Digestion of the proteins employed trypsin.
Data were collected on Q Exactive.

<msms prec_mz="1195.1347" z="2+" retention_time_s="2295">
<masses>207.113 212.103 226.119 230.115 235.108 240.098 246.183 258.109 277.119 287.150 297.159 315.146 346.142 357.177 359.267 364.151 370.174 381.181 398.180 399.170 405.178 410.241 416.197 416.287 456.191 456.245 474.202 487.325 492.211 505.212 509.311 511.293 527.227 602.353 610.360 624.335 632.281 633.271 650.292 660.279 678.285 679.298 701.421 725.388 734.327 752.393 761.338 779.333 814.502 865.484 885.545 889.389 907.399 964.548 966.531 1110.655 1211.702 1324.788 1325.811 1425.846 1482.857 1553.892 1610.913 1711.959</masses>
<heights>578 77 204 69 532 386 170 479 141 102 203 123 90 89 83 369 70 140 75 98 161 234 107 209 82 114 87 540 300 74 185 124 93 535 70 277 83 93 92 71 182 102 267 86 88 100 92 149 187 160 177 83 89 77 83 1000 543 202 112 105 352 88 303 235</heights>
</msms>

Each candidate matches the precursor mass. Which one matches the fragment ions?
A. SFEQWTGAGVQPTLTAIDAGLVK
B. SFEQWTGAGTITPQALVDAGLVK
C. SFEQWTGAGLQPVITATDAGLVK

B = SFEQWTGAGTITPQALVDAGLVK. Matched b and y fragment ions: 16 for A, 22 for B and 16 for C.

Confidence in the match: fairly confident, 90%
Annotation: a2 = 207.113, int TGA-H2O = 212.103, int PQ = 226.119, int TGA = 230.115, b2 = 235.108, int EQ-H2O = 240.098, y2 = 246.183, int EQ = 258.109, int FE = 277.119, int QW-CO = 287.150, int PQA = 297.159, int QW = 315.146, b3-H2O = 346.142, int DAGL = 357.177, y3 = 359.267, b3 = 364.151, int QWT-H2O = 398.180, int FEQ = 405.178, int PQAL = 410.241, int QWT = 416.197, y4 = 416.287, b4-H2O = 474.202, y5 = 487.325, b4 = 492.211, int PQALV = 509.311, y6 = 602.353, int PQALVD = 624.335, a5 = 650.292, b5-H2O = 660.279, b5 = 678.285, y7 = 701.421, b6 = 779.333, y8 = 814.502, y9 = 885.545, b8-H2O = 889.389, b8 = 907.399, y11 = 1110.655, y12 = 1211.702, y13 = 1324.788, y14 = 1425.846, y15 = 1482.857, y16 = 1553.892, y17 = 1610.913, y18 = 1711.959